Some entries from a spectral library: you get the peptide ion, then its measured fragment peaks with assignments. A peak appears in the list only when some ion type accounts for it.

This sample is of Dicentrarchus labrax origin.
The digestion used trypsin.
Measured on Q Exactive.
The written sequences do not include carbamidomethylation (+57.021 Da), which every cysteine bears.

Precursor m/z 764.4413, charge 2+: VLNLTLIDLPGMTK
129.102	47	y1-H2O
147.113	15	y1
185.165	60	a2
213.160	60	b2
327.202	61	b3
443.249	16	int. TLID
515.265	18	y5-H2O
533.275	100	y5
646.356	42	y6
761.387	40	y7
874.472	60	y8
987.547	30	y9
1070.596	18	y10-H2O
1088.598	37	y10
1201.676	21	y11
Conf.: 99%

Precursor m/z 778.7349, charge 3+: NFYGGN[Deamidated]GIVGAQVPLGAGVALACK
228.134	13	int. VGA
234.124	26	a2
257.124	9	int. GAQ
262.119	13	b2
268.165	9	int. PLG
307.143	17	y2
325.187	20	int. QVP
339.203	13	int. PLGA
356.192	12	int. VGAQ
378.180	13	y3
396.224	5	int. AQVP
425.182	13	b3
438.271	7	int. QVPL
491.265	11	y4
495.292	10	int. PLGAGV
528.797	14	y11 2+
562.303	19	y5
711.272	4	b7
718.391	18	y7
789.426	8	y8
796.360	6	a8
806.345	5	b8-H2O
807.334	6	b8-NH3
824.356	12	b8
846.450	43	y9
923.423	6	b9
959.534	13	y10
980.446	6	b10
1051.483	4	b11
1056.587	100	y11
1155.656	7	y12
1179.550	8	b12
Conf.: 95%